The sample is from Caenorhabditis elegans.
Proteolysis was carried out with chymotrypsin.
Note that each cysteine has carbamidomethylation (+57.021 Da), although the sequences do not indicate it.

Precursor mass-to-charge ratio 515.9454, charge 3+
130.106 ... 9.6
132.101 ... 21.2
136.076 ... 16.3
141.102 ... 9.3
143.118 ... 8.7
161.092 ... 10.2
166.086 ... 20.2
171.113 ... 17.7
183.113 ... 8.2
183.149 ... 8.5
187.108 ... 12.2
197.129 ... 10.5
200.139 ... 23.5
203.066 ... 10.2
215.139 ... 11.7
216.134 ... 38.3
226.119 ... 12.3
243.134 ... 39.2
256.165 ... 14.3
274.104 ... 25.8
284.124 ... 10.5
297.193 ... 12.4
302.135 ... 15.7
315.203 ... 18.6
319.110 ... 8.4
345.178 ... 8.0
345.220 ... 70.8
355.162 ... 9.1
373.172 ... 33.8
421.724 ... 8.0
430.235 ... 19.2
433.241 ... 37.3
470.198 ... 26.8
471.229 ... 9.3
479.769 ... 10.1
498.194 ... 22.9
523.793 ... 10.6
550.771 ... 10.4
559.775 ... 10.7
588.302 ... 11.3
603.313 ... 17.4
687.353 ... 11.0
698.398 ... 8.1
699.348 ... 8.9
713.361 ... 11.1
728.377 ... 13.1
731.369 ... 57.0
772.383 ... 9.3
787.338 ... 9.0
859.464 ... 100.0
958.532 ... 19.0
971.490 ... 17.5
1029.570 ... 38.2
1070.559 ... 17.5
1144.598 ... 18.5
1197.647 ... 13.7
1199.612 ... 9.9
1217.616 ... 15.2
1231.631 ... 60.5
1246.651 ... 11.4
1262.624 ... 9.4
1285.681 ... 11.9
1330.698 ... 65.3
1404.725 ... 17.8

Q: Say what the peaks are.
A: {"y(1)+": 132.10, "y(5)+": 603.31, "y(6)+": 731.37, "y(7)+": 859.46, "y(7)++": 430.24, "y(8)+": 958.53, "y(8)++": 479.77, "y(9)+": 1029.57, "y(10)+": 1144.60, "y(11)+": 1231.63, "y(12)+": 1330.70, "b(2)+": 216.13, "b(3)+": 315.20, "b(6)+": 588.30, "b(12)+": 1285.68, "y(2)-H2O+": 243.13, "y(6)-H2O+": 713.36, "y(7)-NH3++": 421.72, "b(3)-H2O+": 297.19, "internal-AV-CO": 143.12, "internal-AV": 171.11, "internal-VS": 187.11, "internal-SD": 203.07, "internal-SDA": 274.10, "internal-VSD-H2O": 284.12, "internal-VSD": 302.14, "internal-VSDA": 373.17, "internal-QRAD": 471.23}

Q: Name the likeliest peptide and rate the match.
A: SKVSDAVKQRADEL 99%

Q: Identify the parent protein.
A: Lysosome-Related Organelle protein (lro-1, Q23179), residues 70 to 83.